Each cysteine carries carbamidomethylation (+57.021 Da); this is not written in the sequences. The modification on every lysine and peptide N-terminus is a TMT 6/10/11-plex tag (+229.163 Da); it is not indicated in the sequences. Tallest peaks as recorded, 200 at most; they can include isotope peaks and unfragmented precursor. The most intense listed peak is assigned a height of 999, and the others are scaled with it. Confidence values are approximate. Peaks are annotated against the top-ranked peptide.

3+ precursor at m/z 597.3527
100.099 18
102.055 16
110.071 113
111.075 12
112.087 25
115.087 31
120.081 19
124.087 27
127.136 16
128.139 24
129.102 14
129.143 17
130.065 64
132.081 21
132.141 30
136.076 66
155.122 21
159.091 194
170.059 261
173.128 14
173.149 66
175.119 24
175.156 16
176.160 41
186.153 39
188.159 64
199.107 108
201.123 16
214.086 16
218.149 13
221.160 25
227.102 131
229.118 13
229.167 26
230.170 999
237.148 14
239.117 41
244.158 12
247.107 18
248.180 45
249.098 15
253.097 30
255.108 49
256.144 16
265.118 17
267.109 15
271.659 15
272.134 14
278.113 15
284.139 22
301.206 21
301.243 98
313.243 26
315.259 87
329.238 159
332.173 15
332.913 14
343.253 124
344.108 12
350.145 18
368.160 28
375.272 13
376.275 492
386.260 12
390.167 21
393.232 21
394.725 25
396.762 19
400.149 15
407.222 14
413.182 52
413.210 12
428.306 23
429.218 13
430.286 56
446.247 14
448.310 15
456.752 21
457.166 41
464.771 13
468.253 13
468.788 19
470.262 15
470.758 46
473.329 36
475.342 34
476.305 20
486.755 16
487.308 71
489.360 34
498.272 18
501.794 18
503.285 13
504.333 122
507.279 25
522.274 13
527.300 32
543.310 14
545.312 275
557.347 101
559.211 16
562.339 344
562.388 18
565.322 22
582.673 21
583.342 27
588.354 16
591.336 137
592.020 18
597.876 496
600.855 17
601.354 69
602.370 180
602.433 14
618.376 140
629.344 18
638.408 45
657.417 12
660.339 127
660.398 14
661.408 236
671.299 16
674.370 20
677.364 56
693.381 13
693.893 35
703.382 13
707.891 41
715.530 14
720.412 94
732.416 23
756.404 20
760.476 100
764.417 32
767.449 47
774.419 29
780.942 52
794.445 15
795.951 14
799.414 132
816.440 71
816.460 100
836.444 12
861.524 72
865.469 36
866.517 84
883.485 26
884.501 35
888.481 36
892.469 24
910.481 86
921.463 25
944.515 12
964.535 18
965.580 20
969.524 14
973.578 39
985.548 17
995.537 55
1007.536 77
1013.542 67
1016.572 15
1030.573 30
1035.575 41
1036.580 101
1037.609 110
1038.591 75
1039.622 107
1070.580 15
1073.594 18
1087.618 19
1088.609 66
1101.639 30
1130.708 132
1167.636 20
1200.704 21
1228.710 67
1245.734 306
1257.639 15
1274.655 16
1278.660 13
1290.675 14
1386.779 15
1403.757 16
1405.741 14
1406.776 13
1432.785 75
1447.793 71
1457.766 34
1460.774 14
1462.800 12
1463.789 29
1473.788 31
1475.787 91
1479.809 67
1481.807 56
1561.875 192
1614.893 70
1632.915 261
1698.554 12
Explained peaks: Imm-E at 102.06; Imm-R-NH3 at 112.09; reporter at 127.14; reporter at 128.14; reporter at 129.14; intact tag at 230.17; y2-H2O++ at 244.16; a1 at 315.26; b1 at 343.25; y1 at 376.28; b2 at 430.29; b6-NH3++ at 456.75; y2-H2O at 487.31; b7-NH3++ at 507.28; b3-H2O at 527.30; b3 at 545.31; y8-NH3++ at 557.35; y3 at 562.34; b8++ at 565.32; b4 at 660.34; y4 at 661.41; b11++ at 707.89; y5 at 760.48; b5-NH3 at 799.41; b5 at 816.44; y6 at 861.52; b7-NH3 at 1013.54; b7 at 1030.57; y8 at 1130.71; b9 at 1228.71; y9 at 1245.73; y11 at 1447.79
Top candidate: ISDDRLTVVGEK (0.99)
Modifications: only the fixed ones
Formula: C72[13C]8H138N18[15N]2O25
Error: +0.6 ppm
Matched intensity: 37%
Backbone bonds with an ion: 10 of 11
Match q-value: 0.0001
Organism: Homo sapiens
Observed mass: 1789.036 Da
Order taken from the database: G10-E11

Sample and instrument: The sample is from Homo sapiens. Sample details: material: secretome (cell culture supernatant). The digestion used trypsin. Measured on Q Exactive.